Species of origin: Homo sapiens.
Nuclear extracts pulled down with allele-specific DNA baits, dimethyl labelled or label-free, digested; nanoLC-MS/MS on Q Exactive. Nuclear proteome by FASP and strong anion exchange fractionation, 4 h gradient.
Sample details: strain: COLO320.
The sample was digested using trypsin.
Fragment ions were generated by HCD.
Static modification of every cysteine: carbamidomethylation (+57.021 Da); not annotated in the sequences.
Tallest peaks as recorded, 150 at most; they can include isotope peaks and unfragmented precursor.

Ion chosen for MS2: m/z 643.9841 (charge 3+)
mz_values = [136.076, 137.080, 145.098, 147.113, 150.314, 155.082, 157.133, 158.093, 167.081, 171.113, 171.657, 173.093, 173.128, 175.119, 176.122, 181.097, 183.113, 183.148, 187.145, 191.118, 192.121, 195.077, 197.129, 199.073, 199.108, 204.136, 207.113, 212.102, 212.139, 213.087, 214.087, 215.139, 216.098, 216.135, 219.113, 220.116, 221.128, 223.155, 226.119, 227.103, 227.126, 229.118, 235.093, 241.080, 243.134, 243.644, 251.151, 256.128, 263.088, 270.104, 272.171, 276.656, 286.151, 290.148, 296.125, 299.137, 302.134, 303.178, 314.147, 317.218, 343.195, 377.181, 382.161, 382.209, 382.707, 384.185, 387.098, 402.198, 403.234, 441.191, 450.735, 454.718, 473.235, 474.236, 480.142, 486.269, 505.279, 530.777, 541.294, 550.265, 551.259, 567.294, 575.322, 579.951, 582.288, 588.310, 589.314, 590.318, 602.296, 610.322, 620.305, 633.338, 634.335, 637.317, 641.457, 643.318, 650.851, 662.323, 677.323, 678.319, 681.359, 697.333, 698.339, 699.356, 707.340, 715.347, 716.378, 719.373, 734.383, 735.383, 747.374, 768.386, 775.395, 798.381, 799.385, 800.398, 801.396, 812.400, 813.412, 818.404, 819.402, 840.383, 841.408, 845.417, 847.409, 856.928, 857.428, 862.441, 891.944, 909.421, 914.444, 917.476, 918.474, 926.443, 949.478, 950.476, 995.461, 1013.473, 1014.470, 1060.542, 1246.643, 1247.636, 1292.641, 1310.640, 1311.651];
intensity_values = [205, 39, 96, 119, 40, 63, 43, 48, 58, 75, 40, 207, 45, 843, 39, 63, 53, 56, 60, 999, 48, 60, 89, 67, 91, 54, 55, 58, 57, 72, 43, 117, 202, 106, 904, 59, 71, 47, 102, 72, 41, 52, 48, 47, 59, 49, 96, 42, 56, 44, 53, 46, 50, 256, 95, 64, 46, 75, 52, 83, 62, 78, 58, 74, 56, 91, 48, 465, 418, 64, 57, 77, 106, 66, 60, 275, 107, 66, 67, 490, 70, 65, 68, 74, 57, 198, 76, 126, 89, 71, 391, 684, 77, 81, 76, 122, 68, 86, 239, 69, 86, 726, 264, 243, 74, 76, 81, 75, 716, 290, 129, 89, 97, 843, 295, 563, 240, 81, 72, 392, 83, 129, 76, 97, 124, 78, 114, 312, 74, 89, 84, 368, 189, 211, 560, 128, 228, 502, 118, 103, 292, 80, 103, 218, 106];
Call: FAASKDPTVSQTFM(+15.99)LDR, 99%
Elemental formula: C84H132N22O28S
Mass error: +0.1 ppm
Explained intensity: 68%
Bonds covered: 14 of 16
From protein: General transcription factor 3C polypeptide 4 (GTF3C4, Q9UKN8)
Neutral mass: 1928.930 Da
Fragment matches: 175.119 -> y1 | 403.234 -> y3 | 550.265 -> y4 | 697.333 -> y5 | 798.381 -> y6 | 926.443 -> y7 | 1013.473 -> y8 | 1310.640 -> y11 | 891.944 -> y16^2 | 219.113 -> b2 | 290.148 -> b3 | 377.181 -> b4 | 505.279 -> b5 | 620.305 -> b6 | 818.404 -> b8 | 917.476 -> b9 | 158.093 -> y1-NH3 | 486.269 -> y4-CH4SO | 633.338 -> y5-CH4SO | 734.383 -> y6-CH4SO | 862.441 -> y7-CH4SO | 909.421 -> y7-NH3 | 454.718 -> y7-H2O^2 | 949.478 -> y8-CH4SO | 995.461 -> y8-H2O | 1246.643 -> y11-CH4SO | 1292.641 -> y11-H2O | 768.386 -> y13-H2O^2 | 847.409 -> y15-H2O^2 | 602.296 -> b6-H2O | 800.398 -> b8-H2O | 812.400 -> b15-NH3^2 | 191.118 -> a2 | 171.113 -> int PT-CO | 181.097 -> int PT-H2O | 199.108 -> int PT | 213.087 -> int DP | 216.098 -> int SQ | 216.135 -> int SK | 229.118 -> int LD | 402.198 -> int ASKD | 176.122 -> y1 isotope | 192.121 -> a2 isotope | 220.116 -> b2 isotope | 634.335 -> y5-CH4SO isotope | 698.339 -> y5 isotope | 735.383 -> y6-CH4SO isotope | 799.385 -> y6 isotope | 801.396 -> b8-H2O isotope | 819.402 -> b8 isotope | 918.474 -> b9 isotope | 950.476 -> y8-CH4SO isotope | 1014.470 -> y8 isotope | 1247.636 -> y11-CH4SO isotope | 1311.651 -> y11 isotope